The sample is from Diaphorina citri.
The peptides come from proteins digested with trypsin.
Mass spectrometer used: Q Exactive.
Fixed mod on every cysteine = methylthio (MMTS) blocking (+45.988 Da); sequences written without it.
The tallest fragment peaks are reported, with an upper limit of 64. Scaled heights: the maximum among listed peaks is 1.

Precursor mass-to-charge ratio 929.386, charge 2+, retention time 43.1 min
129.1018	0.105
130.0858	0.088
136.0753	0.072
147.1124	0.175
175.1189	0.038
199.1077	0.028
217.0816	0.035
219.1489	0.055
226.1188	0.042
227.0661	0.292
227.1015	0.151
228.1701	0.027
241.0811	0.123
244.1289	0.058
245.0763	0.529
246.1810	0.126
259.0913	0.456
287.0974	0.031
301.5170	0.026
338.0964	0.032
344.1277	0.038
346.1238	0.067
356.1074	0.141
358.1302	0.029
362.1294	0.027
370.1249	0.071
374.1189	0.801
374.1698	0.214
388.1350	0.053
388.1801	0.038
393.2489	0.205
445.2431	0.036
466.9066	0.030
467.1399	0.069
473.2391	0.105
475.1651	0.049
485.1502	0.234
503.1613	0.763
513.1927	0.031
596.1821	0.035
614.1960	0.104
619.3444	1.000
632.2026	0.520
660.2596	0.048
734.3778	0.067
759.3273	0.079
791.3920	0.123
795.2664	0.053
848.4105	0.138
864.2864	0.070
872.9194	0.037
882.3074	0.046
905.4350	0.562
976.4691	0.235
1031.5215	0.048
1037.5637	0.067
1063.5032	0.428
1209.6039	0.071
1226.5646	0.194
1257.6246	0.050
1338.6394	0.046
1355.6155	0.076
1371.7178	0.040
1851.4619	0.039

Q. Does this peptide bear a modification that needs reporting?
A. Yes, as follows: acetylation on the N-terminus.

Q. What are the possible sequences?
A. [+42.0106]-SDEEEYSAGGGDPEFVK
Confidence in the match: secure

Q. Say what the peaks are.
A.
129.1018  y1-H2O
130.0858  y1-NH3
136.0753  imm. Y
147.1124  y1
199.1077  int. PE-CO
217.0816  a2
227.0661  b2-H2O
227.1015  int. PE
228.1701  y2-H2O
241.0811  int. EE-H2O
245.0763  b2
246.1810  y2
259.0913  int. EE
287.0974  int. GGGD
346.1238  a3
356.1074  b3-H2O
370.1249  int. EEE-H2O
374.1189  b3
374.1698  int. PEF
388.1350  int. EEE
393.2489  y3
473.2391  int. PEFV
475.1651  a4
485.1502  b4-H2O
503.1613  b4
614.1960  b5-H2O
619.3444  y5
632.2026  b5
734.3778  y6
791.3920  y7
795.2664  b6
848.4105  y8
864.2864  b7-H2O
905.4350  y9
976.4691  y10
1063.5032  y11
1226.5646  y12
1355.6155  y13

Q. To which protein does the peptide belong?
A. Troponin T isoform X11 (LOC103514096, A0A3Q0J3A5), residues 2 to 18.

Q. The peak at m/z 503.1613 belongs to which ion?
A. The ion at m/z 503.1613 is b4, corresponding to the first 4 residues (SDEE), charge 1+.

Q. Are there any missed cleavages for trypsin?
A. Missed sites: 0.